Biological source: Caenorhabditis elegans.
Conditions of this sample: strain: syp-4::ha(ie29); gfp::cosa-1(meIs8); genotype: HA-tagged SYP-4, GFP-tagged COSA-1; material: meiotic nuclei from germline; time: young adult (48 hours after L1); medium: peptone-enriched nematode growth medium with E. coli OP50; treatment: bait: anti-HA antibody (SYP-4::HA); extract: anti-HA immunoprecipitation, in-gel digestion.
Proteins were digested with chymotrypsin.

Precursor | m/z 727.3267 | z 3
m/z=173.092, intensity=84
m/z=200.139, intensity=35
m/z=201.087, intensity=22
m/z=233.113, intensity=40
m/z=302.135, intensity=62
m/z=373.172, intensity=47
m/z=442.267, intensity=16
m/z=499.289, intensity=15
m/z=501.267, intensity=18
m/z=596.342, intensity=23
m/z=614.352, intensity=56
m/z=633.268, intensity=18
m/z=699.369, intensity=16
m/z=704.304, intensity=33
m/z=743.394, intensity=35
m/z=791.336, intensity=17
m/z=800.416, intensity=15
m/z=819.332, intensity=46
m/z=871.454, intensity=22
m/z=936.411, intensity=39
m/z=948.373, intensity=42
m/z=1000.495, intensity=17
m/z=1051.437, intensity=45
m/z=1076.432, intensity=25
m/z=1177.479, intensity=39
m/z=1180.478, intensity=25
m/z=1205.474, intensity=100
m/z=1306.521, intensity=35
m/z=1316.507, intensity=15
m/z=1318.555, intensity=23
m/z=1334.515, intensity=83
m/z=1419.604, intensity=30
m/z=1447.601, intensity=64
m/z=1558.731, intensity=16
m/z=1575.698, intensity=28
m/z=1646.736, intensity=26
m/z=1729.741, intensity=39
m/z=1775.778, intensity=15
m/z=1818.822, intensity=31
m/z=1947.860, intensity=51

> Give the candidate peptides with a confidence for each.
1. TAEAKIEGAEEDASRMEEVD [0.99]

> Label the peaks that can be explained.
- 173.092: b2
- 302.135: b3
- 614.352: b6
- 1947.860: b18
- 373.172: b4
- 1051.437: y9
- 233.113: y2
- 936.411: y8
- 743.394: b7
- 200.139: internal AK
- 1818.822: b17
- 1180.478: y10
- 596.342: b6-H2O
- 201.087: internal AE
- 871.454: b9
- 501.267: b5
- 1000.495: b10
- 442.267: internal EAKI
- 1558.731: b15
- 800.416: b8

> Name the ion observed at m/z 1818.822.
m/z 1818.822 is assigned as b17, that is, the first 17 residues (TAEAKIEGAEEDASRME), charge 1+.

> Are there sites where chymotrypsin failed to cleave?
Zero missed sites.